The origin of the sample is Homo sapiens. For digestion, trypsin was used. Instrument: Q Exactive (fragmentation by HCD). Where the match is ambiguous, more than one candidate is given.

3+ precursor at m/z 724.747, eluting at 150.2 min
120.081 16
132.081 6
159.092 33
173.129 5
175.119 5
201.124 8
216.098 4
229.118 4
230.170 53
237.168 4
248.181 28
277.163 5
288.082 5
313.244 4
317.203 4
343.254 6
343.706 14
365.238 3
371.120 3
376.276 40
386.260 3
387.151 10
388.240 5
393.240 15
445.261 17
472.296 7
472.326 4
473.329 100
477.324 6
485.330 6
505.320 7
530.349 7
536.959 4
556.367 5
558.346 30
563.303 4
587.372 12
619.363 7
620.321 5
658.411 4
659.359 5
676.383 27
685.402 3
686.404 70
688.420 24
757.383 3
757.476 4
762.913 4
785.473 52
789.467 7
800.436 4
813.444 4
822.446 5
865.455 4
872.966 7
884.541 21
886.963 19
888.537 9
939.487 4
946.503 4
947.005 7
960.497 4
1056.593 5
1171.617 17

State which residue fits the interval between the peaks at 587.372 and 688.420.
A gap of 101.048 fits threonine (T), residue mass 101.048.

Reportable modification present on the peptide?
Yes. To be listed: a TMT 6/10/11-plex tag on the N-terminus and a TMT 6/10/11-plex tag on K17.

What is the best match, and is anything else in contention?
(+229.16)-SAGIQVVGDDLTVTNPK(+229.16) [confident, 99%]

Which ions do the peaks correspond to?
int TV-CO: 173.129
int TV: 201.124
int TN: 216.098
int DL: 229.118
intact tag: 230.170
y2 2+: 237.168
int GDD: 288.082
b1: 317.203
y1: 376.276
int VGDD: 387.151
b2: 388.240
b3: 445.261
y2: 473.329
a4: 530.349
b4: 558.346
y3: 587.372
a5: 658.411
b5: 686.404
y4: 688.420
a6: 757.476
b6: 785.473
b7: 884.541
y6: 888.537
b9: 1056.593
b10: 1171.617

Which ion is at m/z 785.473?
m/z 785.473 is assigned as b6, that is, the first 6 residues (SAGIQV), charge 1+.